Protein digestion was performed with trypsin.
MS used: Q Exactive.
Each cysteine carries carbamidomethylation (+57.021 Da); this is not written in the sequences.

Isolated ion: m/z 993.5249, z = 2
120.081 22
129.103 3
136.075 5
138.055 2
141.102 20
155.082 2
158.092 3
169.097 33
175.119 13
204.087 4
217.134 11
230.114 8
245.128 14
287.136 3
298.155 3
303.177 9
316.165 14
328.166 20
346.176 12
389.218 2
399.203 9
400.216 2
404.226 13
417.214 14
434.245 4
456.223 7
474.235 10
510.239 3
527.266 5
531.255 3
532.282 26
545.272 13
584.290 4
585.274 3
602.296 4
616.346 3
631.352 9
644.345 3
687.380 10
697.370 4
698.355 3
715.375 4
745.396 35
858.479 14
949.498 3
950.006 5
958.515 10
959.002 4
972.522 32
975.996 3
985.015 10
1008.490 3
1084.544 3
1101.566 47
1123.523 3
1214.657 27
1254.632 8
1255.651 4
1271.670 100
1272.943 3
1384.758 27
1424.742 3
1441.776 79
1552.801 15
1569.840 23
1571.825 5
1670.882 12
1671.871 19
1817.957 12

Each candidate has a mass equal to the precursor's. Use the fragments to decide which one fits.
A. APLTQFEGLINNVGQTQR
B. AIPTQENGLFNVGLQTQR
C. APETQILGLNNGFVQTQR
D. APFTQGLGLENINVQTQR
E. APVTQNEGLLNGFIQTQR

The answer is APFTQGLGLENINVQTQR, option D. Ion types: b and y; matched: 6 for A, 4 for B, 8 for C, 22 for D and 7 for E.

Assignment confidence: near certain, 99%
Peak assignments:
Imm-F 120.081
a2+ 141.102
y1-NH3+ 158.092
b2+ 169.097
y1+ 175.119
internal-PF-CO 217.134
internal-TQ 230.114
internal-PF 245.128
internal-TQG 287.136
b3-H2O+ 298.155
y2+ 303.177
b3+ 316.165
internal-PFT-H2O 328.166
internal-PFT 346.176
a4+ 389.218
b4-H2O+ 399.203
internal-TQGL 400.216
y3+ 404.226
b4+ 417.214
internal-PFTQ 474.235
b5-H2O+ 527.266
internal-PFTQG 531.255
y4+ 532.282
b5+ 545.272
b6+ 602.296
y5+ 631.352
internal-PFTQGL 644.345
a7+ 687.380
b7-H2O+ 697.370
b7-NH3+ 698.355
b7+ 715.375
y6+ 745.396
y7+ 858.479
y17-NH3++ 949.498
y17-NH3++ 13C 950.006
y8+ 972.522
precursor-NH3++ 985.015
y9-NH3+ 1084.544
y9+ 1101.566
y10+ 1214.657
y11+ 1271.670
y12+ 1384.758
y13-NH3+ 1424.742
y13+ 1441.776
y14-NH3+ 1552.801
y14+ 1569.840
y15+ 1670.882
y16+ 1817.957